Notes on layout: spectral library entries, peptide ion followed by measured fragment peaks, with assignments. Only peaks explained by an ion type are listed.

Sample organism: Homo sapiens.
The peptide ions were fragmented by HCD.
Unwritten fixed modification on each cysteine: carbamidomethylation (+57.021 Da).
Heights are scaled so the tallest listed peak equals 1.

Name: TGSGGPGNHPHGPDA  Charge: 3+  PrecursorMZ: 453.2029
[110.072,0.262] = imm H
[127.087,0.176] = internal GP-CO
[131.082,0.735] = a2
[155.082,0.275] = internal GP
[159.077,0.986] = b2
[213.087,0.159] = internal PD
[235.119,0.277] = internal HP
[270.109,0.405] = internal GPD
[302.136,0.470] = y3
[341.148,0.163] = y4-H2O
[359.157,0.703] = y4
[406.183,0.183] = internal PGNH
[496.217,0.338] = y5
[499.727,0.867] = y10++
[504.220,0.228] = internal PHGPD
[519.728,0.156] = b12-H2O++
[528.238,0.545] = y11++
[556.749,0.532] = y12++
[575.254,0.299] = y6-H2O
[591.755,0.181] = y13-NH3++
[593.270,1.000] = y6
[600.265,0.479] = y13++
[619.771,0.192] = y14-H2O++
[620.270,0.235] = y14-H2O++ 13C
[628.776,0.438] = y14++
[901.392,0.187] = y9
[998.444,0.191] = y10
Conf.: high, 99%

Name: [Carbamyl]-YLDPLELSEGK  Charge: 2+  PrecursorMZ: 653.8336
[129.103,0.093] = y1-H2O
[130.086,0.155] = y1-NH3
[136.076,0.679] = imm Y
[147.113,0.282] = y1
[179.081,1.000] = a1
[183.149,0.182] = internal PL-CO
[204.134,0.154] = y2
[207.076,0.634] = b1
[211.144,0.164] = internal PL
[215.139,0.077] = internal LE-CO
[243.134,0.180] = internal LE
[320.162,0.064] = b2
[333.175,0.074] = y3
[340.186,0.261] = internal PLE
[420.209,0.263] = y4
[436.741,0.130] = y8++
[453.271,0.087] = internal PLEL
[455.215,0.074] = internal DPLE
[533.292,0.244] = y5
[662.334,0.230] = y6
[775.422,0.099] = y7
[872.474,0.591] = y8
[970.463,0.083] = y9-NH3
[987.500,0.246] = y9
Conf.: high, 99%

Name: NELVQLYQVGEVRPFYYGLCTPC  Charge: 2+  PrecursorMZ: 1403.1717
[136.075,0.030] = imm Y
[179.049,0.235] = y1
[216.098,0.087] = a2
[226.082,0.025] = b2-H2O
[228.134,0.061] = internal VQ
[244.093,0.353] = b2
[276.101,1.000] = y2
[329.181,0.073] = a3
[339.167,0.062] = b3-H2O
[340.149,0.039] = b3-NH3
[341.219,0.087] = internal LVQ
[357.176,0.622] = b3
[377.147,0.141] = y3
[405.212,0.032] = internal QLY
[456.246,0.206] = b4
[567.274,0.034] = b5-NH3
[584.300,0.079] = b5
[680.367,0.028] = b6-NH3
[697.386,0.130] = b6
[860.438,0.037] = b7
[1433.617,0.073] = y11
[1528.799,0.030] = b13
[1718.755,0.129] = y14
[1817.815,0.029] = y15
[2108.917,0.029] = y17
Conf.: high, 99%

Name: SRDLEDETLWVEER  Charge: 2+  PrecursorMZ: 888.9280
[112.087,0.156] = imm R-NH3
[159.092,0.350] = imm W
[175.119,0.845] = y1
[227.114,0.337] = b2-NH3
[244.141,0.166] = b2
[287.135,0.119] = y2-NH3
[304.161,0.999] = y2
[342.140,0.420] = b3-NH3
[359.167,0.342] = b3
[433.204,0.148] = y3
[532.272,0.163] = y4
[601.294,0.226] = b5
[716.321,1.000] = b6
[718.354,0.260] = y5
[831.435,0.125] = y6
[845.357,0.119] = b7
[879.919,0.244] = precursor-H2O++
[932.486,0.174] = y7
[1031.502,0.110] = a9
[1059.493,0.334] = b9
[1061.526,0.668] = y8
[1176.553,0.369] = y9
[1245.568,0.199] = b10
[1305.595,0.270] = y10
[1344.641,0.135] = b11
[1418.684,0.218] = y11
[1473.678,0.244] = b12
[1533.706,0.165] = y12
Conf.: high, 99%